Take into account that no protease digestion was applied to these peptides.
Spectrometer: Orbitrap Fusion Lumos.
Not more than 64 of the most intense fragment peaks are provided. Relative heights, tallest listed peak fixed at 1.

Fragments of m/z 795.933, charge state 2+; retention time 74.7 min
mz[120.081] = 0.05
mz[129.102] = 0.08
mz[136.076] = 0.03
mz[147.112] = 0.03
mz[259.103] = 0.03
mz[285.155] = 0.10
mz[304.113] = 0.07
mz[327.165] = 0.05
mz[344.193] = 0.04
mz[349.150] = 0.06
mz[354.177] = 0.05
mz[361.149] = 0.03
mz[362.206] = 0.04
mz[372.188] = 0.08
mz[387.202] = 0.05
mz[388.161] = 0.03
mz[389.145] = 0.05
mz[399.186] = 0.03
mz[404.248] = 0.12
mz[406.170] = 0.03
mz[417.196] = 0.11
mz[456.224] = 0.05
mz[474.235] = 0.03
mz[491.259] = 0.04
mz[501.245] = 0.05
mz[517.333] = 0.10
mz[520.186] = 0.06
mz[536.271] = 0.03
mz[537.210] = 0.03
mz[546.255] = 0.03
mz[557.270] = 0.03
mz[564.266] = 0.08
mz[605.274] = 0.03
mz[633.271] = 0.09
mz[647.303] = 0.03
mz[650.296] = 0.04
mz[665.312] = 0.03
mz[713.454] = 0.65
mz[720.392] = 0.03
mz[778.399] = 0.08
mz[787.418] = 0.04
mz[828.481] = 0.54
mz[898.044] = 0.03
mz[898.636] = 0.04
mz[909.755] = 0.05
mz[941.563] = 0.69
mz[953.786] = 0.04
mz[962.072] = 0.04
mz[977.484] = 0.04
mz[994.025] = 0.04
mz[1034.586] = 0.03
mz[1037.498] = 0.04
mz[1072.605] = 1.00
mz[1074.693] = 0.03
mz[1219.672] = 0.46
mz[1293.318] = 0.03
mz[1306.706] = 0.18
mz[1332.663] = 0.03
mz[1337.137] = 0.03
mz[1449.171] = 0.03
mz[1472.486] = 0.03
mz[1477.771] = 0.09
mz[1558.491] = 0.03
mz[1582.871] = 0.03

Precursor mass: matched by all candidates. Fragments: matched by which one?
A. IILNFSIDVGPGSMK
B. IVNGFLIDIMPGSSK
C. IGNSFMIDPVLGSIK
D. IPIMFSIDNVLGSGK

(C)
Looking at matched b and y ions, we get 3 for A, 2 for B, 13 for C and 2 for D.

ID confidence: 0.99
Fragment assignments: {"147.112": "y1", "404.248": "y4", "517.333": "y5", "713.454": "y7", "828.481": "y8", "941.563": "y9", "1072.605": "y10", "1219.672": "y11", "1306.706": "y12", "1477.771": "y14", "285.155": "b3", "372.188": "b4", "650.296": "b6", "129.102": "y1-H2O", "354.177": "b4-H2O", "501.245": "b5-H2O", "633.271": "b6-NH3", "344.193": "a4", "787.418": "prec-NH3++", "259.103": "GNS internal", "349.150": "NSF internal", "406.170": "GNSF internal", "120.081": "immonium F"}